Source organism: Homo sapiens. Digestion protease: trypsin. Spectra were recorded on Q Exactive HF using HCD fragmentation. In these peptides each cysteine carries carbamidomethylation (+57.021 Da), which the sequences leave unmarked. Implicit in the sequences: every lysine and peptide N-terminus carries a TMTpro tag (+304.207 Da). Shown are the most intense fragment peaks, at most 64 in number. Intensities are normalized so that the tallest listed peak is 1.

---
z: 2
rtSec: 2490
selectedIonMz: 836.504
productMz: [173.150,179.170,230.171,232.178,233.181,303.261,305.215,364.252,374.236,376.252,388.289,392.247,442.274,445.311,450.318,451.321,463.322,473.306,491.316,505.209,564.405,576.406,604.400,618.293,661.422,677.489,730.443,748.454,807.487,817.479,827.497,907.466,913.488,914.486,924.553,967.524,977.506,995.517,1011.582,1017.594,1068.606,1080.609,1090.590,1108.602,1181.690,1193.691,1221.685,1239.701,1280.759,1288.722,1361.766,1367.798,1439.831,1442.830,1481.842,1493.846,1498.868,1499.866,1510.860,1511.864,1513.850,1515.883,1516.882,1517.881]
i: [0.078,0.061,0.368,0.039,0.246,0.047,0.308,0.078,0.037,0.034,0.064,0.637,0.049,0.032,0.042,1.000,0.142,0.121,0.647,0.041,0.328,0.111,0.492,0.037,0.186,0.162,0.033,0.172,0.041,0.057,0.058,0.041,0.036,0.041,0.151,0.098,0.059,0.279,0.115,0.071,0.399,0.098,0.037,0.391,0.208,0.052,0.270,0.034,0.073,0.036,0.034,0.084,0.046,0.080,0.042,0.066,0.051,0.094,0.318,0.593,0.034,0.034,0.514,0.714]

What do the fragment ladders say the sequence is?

The precursor ion at m/z 836.504 carries charge 2+, so its neutral mass is 1670.993 Da.

Start at 19.018 (water plus a proton) and follow the y series from the C-terminus:
y1 451.321: +432.303 = K(+304.21)
y2 564.405: +113.084 = L/I
y3 677.489: +113.084 = L/I
y5 924.553: +247.064 = tentatively C(+57.02) + S, order unknown
y6 1011.582: +87.029 = S
y7 1068.606: +57.024 = G
y8 1181.690: +113.084 = L/I
y9 1280.759: +99.069 = V
Subtract the last y ion from the whole peptide (MH+): 391.24 = S with the terminal +304.21

b ladder as read from the N-terminus, with a proton (1.007) as the base:
b1 392.247: +391.240 = S with the terminal +304.21
b2 491.316: +99.069 = V
b3 604.400: +113.084 = L/I
b4 661.422: +57.022 = G
b5 748.454: +87.032 = S
b7 995.517: +247.063 = tentatively C(+57.02) + S, order unknown
b8 1108.602: +113.085 = L/I
b9 1221.685: +113.083 = L/I
From the end of the b ladder to the whole peptide (MH+, less water): 432.31 = K(+304.21)

Sequence with mass gaps: SVLGS<247.063>LLK. Mass does not tell L from I, so L stands for either.

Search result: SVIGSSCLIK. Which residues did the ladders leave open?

Gap 247.063 -> SC[+57.0215] (247.063)
Total: 1670.989 Da calculated, 1670.993 Da from the precursor.

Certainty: near certain
Peak assignments: y1 at 451.321; b2 at 491.316; b1 at 392.247; b3 at 604.400; y7 at 1068.606; b8 at 1108.602; y2 at 564.405; whole tag at 305.215; b7 at 995.517; b9 at 1221.685; y8 at 1181.690; b4 at 661.422; b5 at 748.454; y3 at 677.489; y5 at 924.553; a2 at 463.322; b2-H2O at 473.306; y6 at 1011.582; a3 at 576.406; a8 at 1080.609; a7 at 967.524; a1 at 364.252; y9 at 1280.759; b7-H2O at 977.506; p-H2O^2 at 827.497; b6-H2O at 817.479; a9 at 1193.691; b8-H2O at 1090.590; b5-H2O at 730.443